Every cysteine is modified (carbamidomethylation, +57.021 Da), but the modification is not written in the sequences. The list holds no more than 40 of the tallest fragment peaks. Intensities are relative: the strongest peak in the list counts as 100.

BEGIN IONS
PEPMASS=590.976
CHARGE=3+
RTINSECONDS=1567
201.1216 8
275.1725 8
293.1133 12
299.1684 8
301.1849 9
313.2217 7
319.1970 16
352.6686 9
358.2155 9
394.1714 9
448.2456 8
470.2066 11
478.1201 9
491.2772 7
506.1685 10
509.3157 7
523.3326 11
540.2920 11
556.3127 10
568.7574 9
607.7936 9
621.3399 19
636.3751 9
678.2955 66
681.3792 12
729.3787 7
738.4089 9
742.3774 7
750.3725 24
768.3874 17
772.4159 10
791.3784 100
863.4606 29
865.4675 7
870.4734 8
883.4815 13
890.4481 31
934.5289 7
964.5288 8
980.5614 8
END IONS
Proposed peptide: EVAKPNELVLDDETAK
Assignment confidence: probable
Formula: C76H127N19O29
Theoretical neutral mass: 1769.9047 Da
Intensity explained: 55%
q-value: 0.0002
Source protein: Trigger factor (tig, Q57DK9)
Protein's organism: Brucella abortus
Observed mass: 1769.906 Da
Peak labels: [(319.1970, "y3 +TAK"), (448.2456, "y4 +E"), (678.2955, "y6 +DD"), (791.3784, "y7 +L"), (890.4481, "y8 +V"), (768.3874, "b7"), (301.1849, "y3-H2O"), (621.3399, "b6-H2O"), (750.3725, "b7-H2O"), (863.4606, "b8-H2O"), (201.1216, "a2")]

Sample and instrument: Sample from Brucella abortus. Experimental condition: material: cell lysate; extract: Strep-tag affinity pull-down of MpcA (MagStrep XT beads). Digested with trypsin. The data come from timsTOF Pro.